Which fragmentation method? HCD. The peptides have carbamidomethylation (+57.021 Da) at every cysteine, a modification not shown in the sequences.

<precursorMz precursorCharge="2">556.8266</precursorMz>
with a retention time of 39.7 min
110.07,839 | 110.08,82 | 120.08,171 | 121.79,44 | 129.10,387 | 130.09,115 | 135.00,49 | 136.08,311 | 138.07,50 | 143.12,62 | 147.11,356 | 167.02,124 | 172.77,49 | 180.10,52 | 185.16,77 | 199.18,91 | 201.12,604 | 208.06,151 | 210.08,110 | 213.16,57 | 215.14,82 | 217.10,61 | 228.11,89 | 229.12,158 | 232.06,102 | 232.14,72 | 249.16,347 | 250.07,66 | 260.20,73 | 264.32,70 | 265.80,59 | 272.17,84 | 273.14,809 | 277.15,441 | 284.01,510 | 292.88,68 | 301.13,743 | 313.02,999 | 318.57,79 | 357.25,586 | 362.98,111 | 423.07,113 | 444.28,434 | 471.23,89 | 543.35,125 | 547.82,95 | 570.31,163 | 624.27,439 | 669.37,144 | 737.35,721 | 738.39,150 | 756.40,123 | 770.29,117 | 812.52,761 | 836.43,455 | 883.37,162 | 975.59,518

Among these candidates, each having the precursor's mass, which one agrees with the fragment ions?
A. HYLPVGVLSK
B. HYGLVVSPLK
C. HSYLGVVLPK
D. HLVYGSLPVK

Option: B; peptide: HYGLVVSPLK. Matched b and y ions by option: 4 for A, 12 for B, 4 for C and 4 for D.

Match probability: 99%
Annotation:
ion	m/z
imm(H)	110.07
y1-H2O	129.10
y1-NH3	130.09
imm(Y)	136.08
y1	147.11
internal LV-CO	185.16
internal LV	213.16
y2	260.20
a2	273.14
b2	301.13
y3	357.25
y4	444.28
b4	471.23
y5	543.35
p-H2O++	547.82
b5	570.31
b6	669.37
b7-H2O	738.39
b7	756.40
y8	812.52
y9	975.59